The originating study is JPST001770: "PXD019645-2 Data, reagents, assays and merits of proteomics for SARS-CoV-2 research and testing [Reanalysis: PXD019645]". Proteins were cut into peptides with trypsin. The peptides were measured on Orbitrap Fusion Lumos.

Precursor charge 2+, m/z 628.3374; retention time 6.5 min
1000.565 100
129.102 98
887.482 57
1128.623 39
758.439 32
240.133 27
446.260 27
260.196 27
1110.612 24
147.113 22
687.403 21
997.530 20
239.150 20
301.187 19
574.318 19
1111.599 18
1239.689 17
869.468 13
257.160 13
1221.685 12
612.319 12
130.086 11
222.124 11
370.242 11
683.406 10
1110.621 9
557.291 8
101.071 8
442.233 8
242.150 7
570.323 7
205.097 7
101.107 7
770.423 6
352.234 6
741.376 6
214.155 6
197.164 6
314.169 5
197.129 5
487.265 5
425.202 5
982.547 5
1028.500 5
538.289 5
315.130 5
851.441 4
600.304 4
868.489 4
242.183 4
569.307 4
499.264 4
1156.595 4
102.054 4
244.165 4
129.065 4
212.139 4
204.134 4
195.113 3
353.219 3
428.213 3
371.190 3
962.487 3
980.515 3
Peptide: VKEEPSVWPGK
Confidence in the match: 90%
Elemental formula: C58H90N14O17
Share of listed intensity explained: 22%
Order not shown by the fragments: P5-V7
Peak assignments:
1000.565 100 (unassigned)
129.102 98 (y1-H2O)
887.482 57 (unassigned)
1128.623 39 (unassigned)
758.439 32 (unassigned)
240.133 27 (unassigned)
446.260 27 (unassigned)
260.196 27 (unassigned)
1110.612 24 (unassigned)
147.113 22 (y1)
687.403 21 (unassigned)
997.530 20 (unassigned)
239.150 20 (unassigned)
301.187 19 (y3)
574.318 19 (unassigned)
1111.599 18 (unassigned)
1239.689 17 (unassigned)
869.468 13 (unassigned)
257.160 13 (unassigned)
1221.685 12 (unassigned)
612.319 12 (unassigned)
130.086 11 (y1-NH3)
222.124 11 (unassigned)
370.242 11 (unassigned)
683.406 10 (unassigned)
1110.621 9 (unassigned)
557.291 8 (unassigned)
101.071 8 (unassigned)
442.233 8 (unassigned)
242.150 7 (unassigned)
570.323 7 (unassigned)
205.097 7 (unassigned)
101.107 7 (imm. K)
770.423 6 (y7)
352.234 6 (unassigned)
741.376 6 (unassigned)
214.155 6 (unassigned)
197.164 6 (unassigned)
314.169 5 (unassigned)
197.129 5 (unassigned)
487.265 5 (y4)
425.202 5 (unassigned)
982.547 5 (unassigned)
1028.500 5 (y9)
538.289 5 (unassigned)
315.130 5 (unassigned)
851.441 4 (unassigned)
600.304 4 (unassigned)
868.489 4 (unassigned)
242.183 4 (unassigned)
569.307 4 (y5-NH3)
499.264 4 (unassigned)
1156.595 4 (y10)
102.054 4 (imm. E)
244.165 4 (unassigned)
129.065 4 (unassigned)
212.139 4 (unassigned)
204.134 4 (y2)
195.113 3 (unassigned)
353.219 3 (unassigned)
428.213 3 (unassigned)
371.190 3 (unassigned)
962.487 3 (unassigned)
980.515 3 (unassigned)
Another precursor seems to contribute: KQIEALQGELK, 2+, precursor 628.86. Ions: b2 (257.160), y2 (260.196), b3 (370.242), y4 (446.260), b5 (570.323), y5 (574.318), b6 (683.406), y6 (687.403), y7 (758.439), b8 (868.489), y8 (887.482), b9 (997.530), y9 (1000.565), b10 (1110.612), y10 (1128.623)